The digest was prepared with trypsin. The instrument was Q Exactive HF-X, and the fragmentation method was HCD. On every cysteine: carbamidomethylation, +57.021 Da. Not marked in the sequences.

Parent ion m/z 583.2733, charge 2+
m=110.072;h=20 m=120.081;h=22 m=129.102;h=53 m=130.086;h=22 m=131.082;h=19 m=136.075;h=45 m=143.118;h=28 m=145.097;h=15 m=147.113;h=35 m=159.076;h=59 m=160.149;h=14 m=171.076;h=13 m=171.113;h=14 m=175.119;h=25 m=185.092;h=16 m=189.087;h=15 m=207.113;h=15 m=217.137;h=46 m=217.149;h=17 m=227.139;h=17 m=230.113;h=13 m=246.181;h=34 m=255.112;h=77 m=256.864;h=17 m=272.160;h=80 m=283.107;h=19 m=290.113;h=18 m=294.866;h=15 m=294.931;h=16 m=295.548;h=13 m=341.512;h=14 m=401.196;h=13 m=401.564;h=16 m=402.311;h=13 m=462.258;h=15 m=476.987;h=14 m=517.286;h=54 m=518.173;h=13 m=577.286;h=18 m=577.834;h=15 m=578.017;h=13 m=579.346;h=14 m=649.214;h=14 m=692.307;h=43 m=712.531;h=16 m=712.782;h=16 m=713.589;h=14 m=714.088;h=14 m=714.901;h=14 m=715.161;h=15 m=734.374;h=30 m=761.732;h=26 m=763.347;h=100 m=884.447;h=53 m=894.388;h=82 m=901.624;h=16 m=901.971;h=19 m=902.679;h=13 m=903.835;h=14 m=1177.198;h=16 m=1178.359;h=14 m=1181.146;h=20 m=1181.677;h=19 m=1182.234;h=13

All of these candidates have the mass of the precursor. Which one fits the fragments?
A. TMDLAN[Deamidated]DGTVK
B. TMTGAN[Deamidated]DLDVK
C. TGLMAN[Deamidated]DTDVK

TGLMAN[Deamidated]DTDVK, listed as C. Number of matched b and y ions: 2 for A, 2 for B and 9 for C.

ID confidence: high, 99%
Fragment ions: 147.113 is y1, 246.181 is y2, 462.258 is y4, 577.286 is y5, 692.307 is y6, 763.347 is y7, 894.388 is y8, 159.076 is b2, 272.160 is b3, 129.102 is y1-H2O, 130.086 is y1-NH3, 131.082 is a2